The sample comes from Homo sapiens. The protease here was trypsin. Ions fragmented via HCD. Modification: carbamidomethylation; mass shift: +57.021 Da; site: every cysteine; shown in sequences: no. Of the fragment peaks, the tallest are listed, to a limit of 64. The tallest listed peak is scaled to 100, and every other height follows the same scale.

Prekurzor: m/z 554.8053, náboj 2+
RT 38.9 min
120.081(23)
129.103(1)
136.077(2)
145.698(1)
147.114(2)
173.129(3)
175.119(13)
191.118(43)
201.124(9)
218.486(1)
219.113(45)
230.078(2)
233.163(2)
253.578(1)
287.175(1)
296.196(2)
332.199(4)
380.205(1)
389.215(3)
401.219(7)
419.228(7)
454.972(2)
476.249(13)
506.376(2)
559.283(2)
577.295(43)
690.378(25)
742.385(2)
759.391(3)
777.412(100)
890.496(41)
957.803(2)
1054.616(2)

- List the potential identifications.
  AFISLTSVDR (confidence 0.99)

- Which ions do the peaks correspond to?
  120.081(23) imm(F)
129.103(1) ?
136.077(2) ?
145.698(1) ?
147.114(2) ?
173.129(3) internal IS-28
175.119(13) y1
191.118(43) a2
201.124(9) internal IS
218.486(1) ?
219.113(45) b2
230.078(2) ?
233.163(2) ?
253.578(1) ?
287.175(1) ?
296.196(2) ?
332.199(4) b3
380.205(1) y7-18^2
389.215(3) y3
401.219(7) b4-18
419.228(7) b4
454.972(2) ?
476.249(13) y4
506.376(2) ?
559.283(2) y5-18
577.295(43) y5
690.378(25) y6
742.385(2) ?
759.391(3) ?
777.412(100) y7
890.496(41) y8
957.803(2) ?
1054.616(2) ?

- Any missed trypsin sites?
  Missed sites: 0.

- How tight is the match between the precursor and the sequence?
  Calculated m/z 554.8035 implies an error of +3.3 ppm.